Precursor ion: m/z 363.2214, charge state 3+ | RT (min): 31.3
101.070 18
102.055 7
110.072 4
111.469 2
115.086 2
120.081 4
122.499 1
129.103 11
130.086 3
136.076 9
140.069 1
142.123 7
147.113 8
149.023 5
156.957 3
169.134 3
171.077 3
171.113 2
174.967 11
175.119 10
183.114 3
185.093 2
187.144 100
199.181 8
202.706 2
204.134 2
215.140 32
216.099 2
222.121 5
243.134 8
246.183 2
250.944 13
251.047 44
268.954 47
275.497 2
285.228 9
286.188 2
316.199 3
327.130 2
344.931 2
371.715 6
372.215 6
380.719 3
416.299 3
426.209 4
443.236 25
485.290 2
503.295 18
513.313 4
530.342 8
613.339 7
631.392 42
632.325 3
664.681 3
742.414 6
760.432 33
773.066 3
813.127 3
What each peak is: 147.11 is y1 +K | 416.30 is y3 +LR | 530.34 is y4 +N | 631.39 is y5 +T | 316.20 is y5^2+ | 760.43 is y6 +E | 380.72 is y6^2+ | 215.14 is b2 +TL | 129.10 is y1-18 | 130.09 is y1-17 | 286.19 is y2-17 | 513.31 is y4-17 | 371.72 is y6-18^2+ | 485.29 is y8-17^2+ | 187.14 is a2 | 216.10 is int. TN | 243.13 is int. LE | 102.06 is Imm-E
Best hit: TLLETNLRK, 98%
Modified residues: none | Formula: C47H86N14O15 | Theoretical neutral mass: 1086.6397 Da | Precursor mass error: +2.4 ppm | Backbone bonds with an ion: 6 of 8 | Neutral mass: 1086.642 Da

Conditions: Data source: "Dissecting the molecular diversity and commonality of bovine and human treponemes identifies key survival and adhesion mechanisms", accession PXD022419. The sample: material: cell pellet. Digestion enzyme: trypsin. Recorded on Q Exactive.